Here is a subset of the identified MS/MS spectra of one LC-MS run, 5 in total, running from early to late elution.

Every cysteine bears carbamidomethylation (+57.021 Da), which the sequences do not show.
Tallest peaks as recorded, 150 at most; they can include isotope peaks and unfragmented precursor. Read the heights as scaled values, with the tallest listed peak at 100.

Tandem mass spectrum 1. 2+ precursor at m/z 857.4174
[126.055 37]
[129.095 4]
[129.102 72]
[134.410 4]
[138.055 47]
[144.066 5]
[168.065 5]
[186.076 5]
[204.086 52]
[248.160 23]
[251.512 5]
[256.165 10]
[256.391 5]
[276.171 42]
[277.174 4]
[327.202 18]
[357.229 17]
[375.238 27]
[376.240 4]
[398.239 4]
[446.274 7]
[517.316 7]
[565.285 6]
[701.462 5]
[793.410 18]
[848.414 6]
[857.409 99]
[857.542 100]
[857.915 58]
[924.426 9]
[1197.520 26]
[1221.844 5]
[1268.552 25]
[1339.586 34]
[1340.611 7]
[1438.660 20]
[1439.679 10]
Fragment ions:
y(1)-H2O+: 129.10
b(2)+: 276.17
y(14)+: 1339.59
b(3)+: 375.24
y(12)+: 1197.52
y(13)+: 1268.55
y(2)+: 248.16
y(15)+: 1438.66
b(3)-H2O+: 357.23
y(9)+: 924.43
b(4)+: 446.27
b(5)+: 517.32
precursor-H2O++: 848.41
y(5)+: 565.29
b(2)+ isotope: 277.17
b(3)+ isotope: 376.24
Proposed peptide: FKVAAGSESGSQSTETK
How sure: 0.90
Lower-ranked matches: none
Modifications: none | Protein match: Dihydrolipoyllysine-residue succinyltransferase component of 2-oxoglutarate dehydrogenase complex, mitochondrial (TRIADDRAFT_61268, B3SAI2) | Residues: 80-96 | Residues whose order the peaks leave open: F1-K2, G6-E8, S9-Q12, S13-E15, T16-K17

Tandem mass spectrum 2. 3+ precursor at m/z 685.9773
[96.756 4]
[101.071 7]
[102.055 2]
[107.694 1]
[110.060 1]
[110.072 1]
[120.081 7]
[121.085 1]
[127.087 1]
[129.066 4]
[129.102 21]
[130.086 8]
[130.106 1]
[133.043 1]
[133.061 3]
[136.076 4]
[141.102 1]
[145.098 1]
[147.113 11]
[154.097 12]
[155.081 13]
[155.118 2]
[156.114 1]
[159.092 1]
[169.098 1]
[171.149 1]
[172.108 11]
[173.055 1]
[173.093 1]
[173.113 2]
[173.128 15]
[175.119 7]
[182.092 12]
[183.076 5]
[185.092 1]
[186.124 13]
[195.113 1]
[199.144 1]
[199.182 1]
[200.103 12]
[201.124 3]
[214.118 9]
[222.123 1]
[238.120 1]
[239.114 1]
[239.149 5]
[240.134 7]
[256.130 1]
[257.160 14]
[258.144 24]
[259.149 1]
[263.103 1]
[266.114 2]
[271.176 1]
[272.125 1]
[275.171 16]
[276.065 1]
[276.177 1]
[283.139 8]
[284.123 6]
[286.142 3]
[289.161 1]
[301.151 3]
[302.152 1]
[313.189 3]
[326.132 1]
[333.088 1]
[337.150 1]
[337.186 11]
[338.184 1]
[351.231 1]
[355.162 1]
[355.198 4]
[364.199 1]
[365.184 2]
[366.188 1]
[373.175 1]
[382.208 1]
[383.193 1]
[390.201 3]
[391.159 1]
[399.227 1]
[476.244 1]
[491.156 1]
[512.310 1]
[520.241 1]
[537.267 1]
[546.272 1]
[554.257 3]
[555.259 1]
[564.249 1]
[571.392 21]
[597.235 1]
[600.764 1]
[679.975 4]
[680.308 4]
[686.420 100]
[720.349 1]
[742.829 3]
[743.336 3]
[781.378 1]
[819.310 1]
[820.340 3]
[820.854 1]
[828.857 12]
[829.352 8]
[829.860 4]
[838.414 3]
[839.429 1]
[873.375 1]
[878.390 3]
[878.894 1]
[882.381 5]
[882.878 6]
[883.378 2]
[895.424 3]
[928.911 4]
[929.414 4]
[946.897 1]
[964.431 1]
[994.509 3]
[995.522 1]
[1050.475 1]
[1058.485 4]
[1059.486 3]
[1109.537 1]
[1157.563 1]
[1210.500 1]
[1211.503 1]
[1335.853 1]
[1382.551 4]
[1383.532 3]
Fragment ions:
y(2)-NH3+: 258.14
y(1)-H2O+: 129.10
y(2)+: 275.17
TV-CO internal: 173.13
y(2)-H2O+: 257.16
PG internal: 155.08
b(2)+: 200.10
b(2)-H2O+: 182.09
y(14)++: 828.86
y(1)+: 147.11
a(2)+: 172.11
y(1)-NH3+: 130.09
b(3)-H2O+: 283.14
y(14)++ isotope: 829.35
a(1)+: 101.07
imm F: 120.08
b(16)-H2O++ isotope: 882.88
b(3)-NH3+: 284.12
b(2)-NH3+: 183.08
b(16)-H2O++: 882.38
y(16)++: 928.91
y(16)++ isotope: 929.41
precursor-H2O+++: 679.98
precursor-H2O+++ isotope: 680.31
y(14)++ 2nd isotope: 829.86
b(6)-H2O+: 554.26
y(3)+: 390.20
TV internal: 201.12
y(12)++: 742.83
y(14)-NH3++: 820.34
b(3)+: 301.15
y(15)++: 878.39
y(8)+: 994.51
y(12)++ isotope: 743.34
y(7)+: 838.41
b(16)-H2O++ 2nd isotope: 883.38
a(2)+ isotope: 173.11
b(4)-H2O+: 382.21
y(15)++ isotope: 878.89
PG-CO internal: 127.09
y(3)-NH3+: 373.18
y(17)++: 964.43
imm C(cam): 133.04
y(2)-NH3+ isotope: 259.15
y(1)-H2O+ isotope: 130.11
b(4)-NH3+: 383.19
b(17)-NH3++: 946.90
y(2)+ isotope: 276.18
y(4)+: 537.27
FD internal: 263.10
y(9)+: 1109.54
GD internal: 173.06
AT internal: 173.09
GDC internal: 333.09
PGF internal: 302.15
b(6)-H2O+ isotope: 555.26
DCNT internal: 491.16
VGD internal: 272.13
AT-CO internal: 145.10
DC internal: 276.07
FDQ internal: 391.16
y(4)-NH3+: 520.24
imm F isotope: 121.09
y(9)-H2O++: 546.27
Proposed peptide: QATVGDCNTDRPGFFDQK
How sure: 0.99
Lower-ranked matches: none
Modifications: only the fixed ones | Protein match: ACB domain-containing protein (TRIADDRAFT_35747, B3RQT0) | Residues: 33-50 | Residues whose order the peaks leave open: G5-D6, C7-T9, P12-F14

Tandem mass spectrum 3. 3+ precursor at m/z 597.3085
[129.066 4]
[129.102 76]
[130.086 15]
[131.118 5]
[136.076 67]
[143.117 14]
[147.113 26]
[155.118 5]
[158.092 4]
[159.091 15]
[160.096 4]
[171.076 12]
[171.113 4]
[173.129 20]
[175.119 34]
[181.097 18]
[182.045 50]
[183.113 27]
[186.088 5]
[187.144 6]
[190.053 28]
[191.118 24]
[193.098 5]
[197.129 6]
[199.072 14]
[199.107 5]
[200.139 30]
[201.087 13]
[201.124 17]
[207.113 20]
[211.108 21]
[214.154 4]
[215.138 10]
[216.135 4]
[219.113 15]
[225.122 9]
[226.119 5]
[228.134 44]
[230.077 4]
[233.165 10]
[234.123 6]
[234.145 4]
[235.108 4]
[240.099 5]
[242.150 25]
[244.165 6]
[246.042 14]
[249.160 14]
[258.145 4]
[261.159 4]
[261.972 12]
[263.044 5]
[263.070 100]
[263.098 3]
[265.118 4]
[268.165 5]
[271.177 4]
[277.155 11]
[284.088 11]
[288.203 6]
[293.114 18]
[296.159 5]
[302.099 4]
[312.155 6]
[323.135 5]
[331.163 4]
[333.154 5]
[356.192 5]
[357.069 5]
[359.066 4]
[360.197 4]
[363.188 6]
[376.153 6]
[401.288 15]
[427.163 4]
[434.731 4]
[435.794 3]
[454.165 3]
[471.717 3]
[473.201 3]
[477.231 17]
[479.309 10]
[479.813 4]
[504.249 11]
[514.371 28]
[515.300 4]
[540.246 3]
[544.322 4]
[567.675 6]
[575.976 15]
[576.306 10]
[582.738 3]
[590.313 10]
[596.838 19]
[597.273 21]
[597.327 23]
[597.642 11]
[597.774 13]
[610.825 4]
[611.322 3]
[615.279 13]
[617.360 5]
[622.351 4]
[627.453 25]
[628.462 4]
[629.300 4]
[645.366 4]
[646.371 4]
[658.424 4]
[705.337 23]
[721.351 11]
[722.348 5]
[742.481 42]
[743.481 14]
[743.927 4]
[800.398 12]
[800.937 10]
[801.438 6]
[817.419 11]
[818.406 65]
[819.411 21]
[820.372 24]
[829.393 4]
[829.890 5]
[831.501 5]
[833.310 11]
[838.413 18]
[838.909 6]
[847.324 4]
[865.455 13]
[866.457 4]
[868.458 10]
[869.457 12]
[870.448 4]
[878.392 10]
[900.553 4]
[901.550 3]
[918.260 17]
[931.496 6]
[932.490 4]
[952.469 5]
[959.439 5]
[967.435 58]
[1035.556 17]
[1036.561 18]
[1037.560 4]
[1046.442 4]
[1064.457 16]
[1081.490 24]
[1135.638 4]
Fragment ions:
y(6)+: 742.48
y(1)+: 175.12
y(4)+: 514.37
b(1)+: 190.05
y(5)+: 627.45
y(3)+: 401.29
precursor-CH4SO+++: 575.98
y(6)+ isotope: 743.48
b(7)+: 833.31
precursor-CH4SO+++ isotope: 576.31
y(8)++: 479.31
y(14)++: 800.94
y(2)+: 288.20
y(14)++ isotope: 801.44
y(2)-NH3+: 271.18
y(5)+ isotope: 628.46
y(1)-NH3+: 158.09
y(11)++: 622.35
y(8)++ isotope: 479.81
y(7)++: 435.79
Proposed peptide: [Acetyl]-M[Oxidation]DNKGNDSKDIIILR
How sure: 0.90
Lower-ranked matches: none
Modifications: acetylation on the N-terminus and oxidation on M1 | Residues whose order the peaks leave open: D2-K4, G5-D7
Apparently also in the isolation window: INFDDINSEK [z=2] - y(1)+ 147.11, b(2)+ 228.13, y(3)+ 363.19, y(4)+ 477.23, y(5)+ 590.31, y(6)+ 705.34, y(7)+ 820.37, y(8)+ 967.44

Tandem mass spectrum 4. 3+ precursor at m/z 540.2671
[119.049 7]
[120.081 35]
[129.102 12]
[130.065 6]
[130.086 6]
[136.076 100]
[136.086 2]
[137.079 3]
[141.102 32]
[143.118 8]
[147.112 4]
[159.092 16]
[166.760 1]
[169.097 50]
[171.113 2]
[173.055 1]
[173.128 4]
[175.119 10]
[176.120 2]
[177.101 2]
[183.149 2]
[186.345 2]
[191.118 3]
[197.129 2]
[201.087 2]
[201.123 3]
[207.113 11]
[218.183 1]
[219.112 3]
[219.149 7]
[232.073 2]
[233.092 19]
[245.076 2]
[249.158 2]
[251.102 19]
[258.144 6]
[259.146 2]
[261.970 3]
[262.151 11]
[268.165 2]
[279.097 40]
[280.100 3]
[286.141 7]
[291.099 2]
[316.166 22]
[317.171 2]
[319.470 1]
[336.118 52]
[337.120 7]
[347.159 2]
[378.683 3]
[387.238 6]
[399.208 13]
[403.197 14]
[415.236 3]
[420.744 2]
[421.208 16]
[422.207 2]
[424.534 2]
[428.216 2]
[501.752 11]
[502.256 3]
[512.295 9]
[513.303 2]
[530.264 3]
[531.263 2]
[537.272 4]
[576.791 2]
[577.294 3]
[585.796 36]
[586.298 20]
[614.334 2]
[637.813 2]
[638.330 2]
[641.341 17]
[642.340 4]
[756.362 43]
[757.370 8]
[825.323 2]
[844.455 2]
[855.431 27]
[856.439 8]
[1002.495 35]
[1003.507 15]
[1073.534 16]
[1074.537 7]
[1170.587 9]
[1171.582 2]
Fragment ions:
imm Y: 136.08
b(3)+: 336.12
PA internal: 169.10
y(6)+: 756.36
b(2)+: 279.10
y(10)++: 585.80
imm F: 120.08
y(8)+: 1002.50
PA-CO internal: 141.10
y(7)+: 855.43
PAF internal: 316.17
y(10)++ isotope: 586.30
a(2)+: 251.10
y(5)+: 641.34
y(9)+: 1073.53
y(8)+ isotope: 1003.51
y(3)+: 399.21
y(2)+: 262.15
y(8)++: 501.75
y(1)+: 175.12
y(10)+: 1170.59
y(4)+: 512.30
y(6)+ isotope: 757.37
GL-CO internal: 143.12
y(7)+ isotope: 856.44
b(3)+ isotope: 337.12
y(9)+ isotope: 1074.54
DGL internal: 286.14
y(9)++: 537.27
y(5)+ isotope: 642.34
PAFV internal: 415.24
imm Y isotope: 137.08
AF-CO internal: 191.12
b(2)+ isotope: 280.10
y(8)++ isotope: 502.26
PAFVD internal: 530.26
y(6)++: 378.68
AF internal: 219.11
y(10)+ isotope: 1171.58
y(7)++: 428.22
y(4)+ isotope: 513.30
GLP internal: 268.17
DE internal: 245.08
GL internal: 171.11
PAF internal isotope: 317.17
y(10)-H2O++: 576.79
y(1)+ isotope: 176.12
DG internal: 173.06
Proposed peptide: YDGLPAFVDELHSR
How sure: 0.99
Lower-ranked matches: none
Modifications: none | Protein match: P-type domain-containing protein (TRIADDRAFT_25103, B3RWC4) | Residues: 1287-1300 | Residues whose order the peaks leave open: Y1-D2

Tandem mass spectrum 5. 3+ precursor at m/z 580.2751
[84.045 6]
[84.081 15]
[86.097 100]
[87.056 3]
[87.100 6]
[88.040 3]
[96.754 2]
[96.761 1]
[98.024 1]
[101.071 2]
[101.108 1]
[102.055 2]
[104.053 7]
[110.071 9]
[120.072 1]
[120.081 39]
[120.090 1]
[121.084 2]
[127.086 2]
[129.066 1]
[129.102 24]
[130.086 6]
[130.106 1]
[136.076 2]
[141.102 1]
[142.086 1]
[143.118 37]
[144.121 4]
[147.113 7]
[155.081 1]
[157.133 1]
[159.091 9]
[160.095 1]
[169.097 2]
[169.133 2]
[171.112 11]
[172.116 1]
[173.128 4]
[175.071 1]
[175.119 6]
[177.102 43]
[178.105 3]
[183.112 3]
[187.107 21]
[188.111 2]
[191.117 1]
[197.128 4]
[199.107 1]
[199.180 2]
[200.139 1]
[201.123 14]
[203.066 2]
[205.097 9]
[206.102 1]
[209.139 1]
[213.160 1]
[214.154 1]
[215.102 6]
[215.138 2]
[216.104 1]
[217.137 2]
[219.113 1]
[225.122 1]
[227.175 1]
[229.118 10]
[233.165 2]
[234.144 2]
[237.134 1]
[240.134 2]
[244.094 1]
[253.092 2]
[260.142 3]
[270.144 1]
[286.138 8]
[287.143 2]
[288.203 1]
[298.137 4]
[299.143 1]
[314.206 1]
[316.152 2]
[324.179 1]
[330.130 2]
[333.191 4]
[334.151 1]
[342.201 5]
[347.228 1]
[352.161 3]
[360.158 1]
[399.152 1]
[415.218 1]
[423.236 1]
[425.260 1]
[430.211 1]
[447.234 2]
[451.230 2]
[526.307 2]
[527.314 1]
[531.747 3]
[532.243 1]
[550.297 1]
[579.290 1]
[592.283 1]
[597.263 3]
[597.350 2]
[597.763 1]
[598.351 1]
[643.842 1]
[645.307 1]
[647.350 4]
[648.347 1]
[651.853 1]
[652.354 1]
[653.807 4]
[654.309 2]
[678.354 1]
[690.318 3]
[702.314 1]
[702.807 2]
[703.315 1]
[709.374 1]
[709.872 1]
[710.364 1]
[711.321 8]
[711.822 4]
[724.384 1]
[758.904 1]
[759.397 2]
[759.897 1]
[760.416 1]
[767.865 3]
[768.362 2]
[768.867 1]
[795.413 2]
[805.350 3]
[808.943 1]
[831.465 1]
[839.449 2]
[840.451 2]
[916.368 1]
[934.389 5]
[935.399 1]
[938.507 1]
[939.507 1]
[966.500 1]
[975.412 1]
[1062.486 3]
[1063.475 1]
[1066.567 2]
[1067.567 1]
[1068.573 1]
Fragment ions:
imm L/I: 86.10
a(2)+: 177.10
imm F: 120.08
y(1)-H2O+: 129.10
imm K-NH3: 84.08
ID-CO internal: 201.12
ID internal: 229.12
imm W: 159.09
b(2)+: 205.10
y(11)++: 711.32
y(1)+: 147.11
imm M: 104.05
y(1)-NH3+: 130.09
imm L/I isotope: 87.10
imm E-H2O: 84.05
y(7)+: 934.39
IDL internal: 342.20
y(11)++ isotope: 711.82
y(2)+: 333.19
y(10)++: 653.81
a(2)+ isotope: 178.11
MK internal: 260.14
y(9)++: 597.26
imm N: 87.06
y(6)+: 805.35
y(5)+: 690.32
imm D: 88.04
y(12)++: 767.87
y(8)+: 1062.49
y(8)++: 531.75
imm E: 102.06
imm F isotope: 121.08
y(3)+: 447.23
y(10)++ isotope: 654.31
y(12)++ isotope: 768.36
y(11)-NH3++: 702.81
y(7)+ isotope: 935.40
y(9)++ isotope: 597.76
y(8)++ isotope: 532.24
NE internal: 244.09
DLM internal: 360.16
y(7)-H2O+: 916.37
b(2)+ isotope: 206.10
imm K: 101.11
imm W isotope: 160.10
y(11)-H2O++: 702.31
y(12)++ 2nd isotope: 768.87
y(3)-NH3+: 430.21
y(1)-H2O+ isotope: 130.11
Proposed peptide: GFIDLMKEDNENWK
How sure: 0.99
Lower-ranked matches: none
Modifications: none | Protein match: JmjC domain-containing protein (TRIADDRAFT_63974, B3RX21) | Residues: 320-333 | Residues whose order the peaks leave open: G1-F2, N10-E11

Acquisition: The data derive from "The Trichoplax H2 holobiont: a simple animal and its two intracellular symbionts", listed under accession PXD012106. Sample source (organism): Trichoplax sp. H2. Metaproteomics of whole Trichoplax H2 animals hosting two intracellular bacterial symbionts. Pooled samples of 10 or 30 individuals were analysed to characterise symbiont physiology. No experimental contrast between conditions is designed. Digestion was done with trypsin. Acquired on Q Exactive with HCD.